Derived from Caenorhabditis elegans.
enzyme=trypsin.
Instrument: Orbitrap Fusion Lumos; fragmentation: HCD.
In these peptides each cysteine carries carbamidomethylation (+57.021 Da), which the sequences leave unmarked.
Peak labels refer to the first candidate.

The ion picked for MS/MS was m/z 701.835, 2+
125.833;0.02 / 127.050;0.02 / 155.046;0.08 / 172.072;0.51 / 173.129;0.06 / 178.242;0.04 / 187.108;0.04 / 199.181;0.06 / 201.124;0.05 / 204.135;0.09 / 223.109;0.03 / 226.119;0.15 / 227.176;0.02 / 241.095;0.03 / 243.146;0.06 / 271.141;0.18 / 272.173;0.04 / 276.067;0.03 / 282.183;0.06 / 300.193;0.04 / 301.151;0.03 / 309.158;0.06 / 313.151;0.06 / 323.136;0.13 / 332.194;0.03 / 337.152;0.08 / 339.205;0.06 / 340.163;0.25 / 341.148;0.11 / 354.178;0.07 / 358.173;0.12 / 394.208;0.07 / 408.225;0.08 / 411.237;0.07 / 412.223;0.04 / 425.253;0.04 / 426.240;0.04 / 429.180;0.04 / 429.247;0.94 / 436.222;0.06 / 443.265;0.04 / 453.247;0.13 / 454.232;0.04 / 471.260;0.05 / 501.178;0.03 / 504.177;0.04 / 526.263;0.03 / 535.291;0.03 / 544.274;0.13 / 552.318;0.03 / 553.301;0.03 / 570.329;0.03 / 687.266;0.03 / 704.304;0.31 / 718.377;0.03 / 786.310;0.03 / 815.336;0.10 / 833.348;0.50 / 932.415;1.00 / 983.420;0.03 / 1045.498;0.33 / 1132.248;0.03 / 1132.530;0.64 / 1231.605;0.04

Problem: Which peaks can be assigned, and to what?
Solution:
204.135,y2 +GK
332.194,y3 +Q
429.247,y4 +P
544.274,y5 +D
704.304,y6 +C
833.348,y7 +E
932.415,y8 +V
1045.498,y9 +I
1132.530,y10 +S
1231.605,y11 +V
172.072,b2 +GN
271.141,b3 +V
358.173,b4 +S
471.260,b5 +I
570.329,b6 +V
187.108,y2-NH3
411.237,y4-H2O
412.223,y4-NH3
526.263,y5-H2O
815.336,y7-H2O
155.046,b2-NH3
340.163,b4-H2O
341.148,b4-NH3
453.247,b5-H2O
454.232,b5-NH3
552.318,b6-H2O
553.301,b6-NH3
243.146,a3
443.265,a5
173.129,int. SI-CO
201.124,int. SI
226.119,int. PQ
276.067,int. CD
282.183,int. VSI-H2O
300.193,int. VSI
301.151,int. NVS
501.178,int. CDPQ
504.177,int. VECD

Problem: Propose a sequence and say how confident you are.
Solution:
1. GNVSIVECDPQGK (prob. 99%)

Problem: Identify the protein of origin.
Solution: Intermediate filament protein ifb-2 (ifb-2, Q19286), residues 430 to 442 (not unique: other genes encoding it, 1).

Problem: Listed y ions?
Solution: y2, y3, y4, y5, y6, y7, y8, y9, y10 and y11.